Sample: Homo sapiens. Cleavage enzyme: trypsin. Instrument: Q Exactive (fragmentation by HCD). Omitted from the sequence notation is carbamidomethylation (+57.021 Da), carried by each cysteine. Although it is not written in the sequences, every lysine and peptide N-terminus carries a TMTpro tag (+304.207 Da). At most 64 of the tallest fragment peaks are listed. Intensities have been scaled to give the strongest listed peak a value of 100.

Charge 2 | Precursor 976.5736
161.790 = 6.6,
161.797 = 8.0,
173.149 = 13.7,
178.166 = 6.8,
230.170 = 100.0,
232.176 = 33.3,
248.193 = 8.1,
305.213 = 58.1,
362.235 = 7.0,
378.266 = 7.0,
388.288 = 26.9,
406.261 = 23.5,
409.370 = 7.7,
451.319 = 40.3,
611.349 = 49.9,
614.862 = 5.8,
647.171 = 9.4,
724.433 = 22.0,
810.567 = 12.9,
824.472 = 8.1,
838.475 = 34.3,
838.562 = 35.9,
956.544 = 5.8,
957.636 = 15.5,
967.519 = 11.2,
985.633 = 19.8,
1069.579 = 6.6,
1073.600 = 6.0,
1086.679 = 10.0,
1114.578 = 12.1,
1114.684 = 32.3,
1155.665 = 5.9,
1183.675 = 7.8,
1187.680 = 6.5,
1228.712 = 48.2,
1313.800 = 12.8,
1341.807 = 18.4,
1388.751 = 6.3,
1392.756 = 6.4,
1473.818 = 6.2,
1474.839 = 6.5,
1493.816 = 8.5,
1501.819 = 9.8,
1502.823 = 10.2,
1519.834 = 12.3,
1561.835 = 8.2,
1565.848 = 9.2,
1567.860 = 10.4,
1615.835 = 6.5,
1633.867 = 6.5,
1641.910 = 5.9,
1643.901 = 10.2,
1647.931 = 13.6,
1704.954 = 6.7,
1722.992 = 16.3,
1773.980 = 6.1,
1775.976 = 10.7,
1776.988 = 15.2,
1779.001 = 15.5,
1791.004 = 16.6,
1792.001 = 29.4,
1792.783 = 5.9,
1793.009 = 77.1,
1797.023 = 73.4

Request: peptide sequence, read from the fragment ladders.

Neutral mass 1951.133 Da (precursor m/z 976.5736, 2+).

y series from the C-terminal end, starting value H2O + H+ (19.018):
y1 451.319: +432.301 = K(+304.21)
y2 611.349: +160.030 = C(+57.02)
y3 724.433: +113.084 = L/I
y4 838.475: +114.042 = N
y5 967.519: +129.044 = E
y6 1114.578: +147.059 = F
Difference between MH+ and the last y ion: 837.56 = possibly K(+304.21) + T, after taking off the terminal +304.21

b ladder from the N-terminus, baseline proton = 1.007:
b1 406.261: +405.254 = T with the terminal +304.21
b2 838.562: +432.301 = K(+304.21)
b3 985.633: +147.071 = F
b5 1228.712: +243.079 = possibly D + Q, or E + N
b6 1341.807: +113.095 = L/I
b7 1501.819: +160.012 = C(+57.02)
(MH+ - H2O) less the final b ion: 432.31 = K(+304.21)

The peptide that matches is TKFENLCK, with a calculated mass of 1951.138 Da. Telling L from I takes more than these masses.

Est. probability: 99%
Fragment assignments:
ion	m/z
whole tag	305.213
y2+	611.349
b5+	1228.712
y1+	451.319
b2+	838.562
y4+	838.475
b1+	406.261
y3+	724.433
b3+	985.633
b6+	1341.807
a3+	957.636
a2+	810.567
a6+	1313.800
y6+	1114.578
y5+	967.519
b7+ isotope	1502.823
b7+	1501.819
a1+	378.266
b5++	614.862